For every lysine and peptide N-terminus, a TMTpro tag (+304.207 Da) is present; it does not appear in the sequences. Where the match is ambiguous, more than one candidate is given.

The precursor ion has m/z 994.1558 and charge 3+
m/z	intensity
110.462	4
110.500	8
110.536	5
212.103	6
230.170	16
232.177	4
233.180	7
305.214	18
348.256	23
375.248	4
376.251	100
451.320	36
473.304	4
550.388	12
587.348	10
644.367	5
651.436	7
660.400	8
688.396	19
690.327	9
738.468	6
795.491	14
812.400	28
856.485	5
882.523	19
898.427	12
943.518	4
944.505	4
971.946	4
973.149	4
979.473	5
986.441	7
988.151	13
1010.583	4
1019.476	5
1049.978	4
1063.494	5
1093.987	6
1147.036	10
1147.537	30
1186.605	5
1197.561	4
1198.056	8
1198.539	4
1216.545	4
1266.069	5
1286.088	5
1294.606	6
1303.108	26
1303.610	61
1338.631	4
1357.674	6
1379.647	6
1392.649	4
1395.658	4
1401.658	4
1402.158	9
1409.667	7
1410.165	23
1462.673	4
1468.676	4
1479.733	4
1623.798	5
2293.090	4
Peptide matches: not identified
Measured neutral mass: 2979.446 Da

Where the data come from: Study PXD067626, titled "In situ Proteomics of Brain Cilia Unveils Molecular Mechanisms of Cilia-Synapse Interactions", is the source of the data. Organism(s): Mus musculus. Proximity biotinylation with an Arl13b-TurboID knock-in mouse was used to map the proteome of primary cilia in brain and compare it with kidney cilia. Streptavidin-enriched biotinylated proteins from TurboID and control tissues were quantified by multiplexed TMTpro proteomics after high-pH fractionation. The sample: extract: streptavidin-enriched biotinylated proteins; fraction: fraction 4. Proteolysis: trypsin. The technique used to fragment the peptides was HCD.